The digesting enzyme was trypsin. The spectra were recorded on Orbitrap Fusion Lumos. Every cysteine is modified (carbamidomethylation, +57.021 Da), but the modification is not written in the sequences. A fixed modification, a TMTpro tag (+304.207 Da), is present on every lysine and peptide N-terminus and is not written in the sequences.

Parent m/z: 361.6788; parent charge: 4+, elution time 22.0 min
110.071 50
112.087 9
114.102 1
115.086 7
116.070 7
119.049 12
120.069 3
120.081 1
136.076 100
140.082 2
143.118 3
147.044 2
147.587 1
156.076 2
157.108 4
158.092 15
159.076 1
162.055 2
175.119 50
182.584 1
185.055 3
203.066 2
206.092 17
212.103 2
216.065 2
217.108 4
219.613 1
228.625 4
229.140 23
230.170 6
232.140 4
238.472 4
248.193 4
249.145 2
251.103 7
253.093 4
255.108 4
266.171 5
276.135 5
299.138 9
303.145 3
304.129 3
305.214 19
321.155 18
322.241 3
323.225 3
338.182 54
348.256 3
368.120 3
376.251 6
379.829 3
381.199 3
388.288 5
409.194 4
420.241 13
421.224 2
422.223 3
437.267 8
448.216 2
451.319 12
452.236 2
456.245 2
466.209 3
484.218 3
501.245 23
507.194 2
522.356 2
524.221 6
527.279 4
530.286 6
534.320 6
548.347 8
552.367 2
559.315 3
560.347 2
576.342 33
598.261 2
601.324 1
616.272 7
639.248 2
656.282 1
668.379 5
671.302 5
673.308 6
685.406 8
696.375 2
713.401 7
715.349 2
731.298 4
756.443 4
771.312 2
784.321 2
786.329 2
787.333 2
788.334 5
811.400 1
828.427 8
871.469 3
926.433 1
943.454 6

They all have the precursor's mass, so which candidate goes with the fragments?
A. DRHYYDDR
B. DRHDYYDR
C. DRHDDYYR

C, which is DRHDDYYR.

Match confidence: firm, 99%
Fragment ions: {"immonium Y": 136.076, "y2": 338.182, "immonium H": 110.071, "y1": 175.119, "b2": 576.342, "y3": 501.245, "cleaved tag": 305.214, "y2-NH3": 321.155, "y1-NH3": 158.092, "b1": 420.241, "immonium R-NH3": 112.087, "a2": 548.347, "a3": 685.406, "b4": 828.427, "b3": 713.401, "y4": 616.272, "b5": 943.454, "internal RHDD": 524.221, "internal HD": 253.093, "internal RHD": 409.194, "b3+++": 238.472, "y1-H2O": 157.108, "y5": 731.298, "b2-NH3": 559.315, "internal HDD": 368.120, "y3-NH3": 484.218, "b3-NH3": 696.375, "y4-H2O": 598.261, "b5-NH3": 926.433, "b4-NH3": 811.400}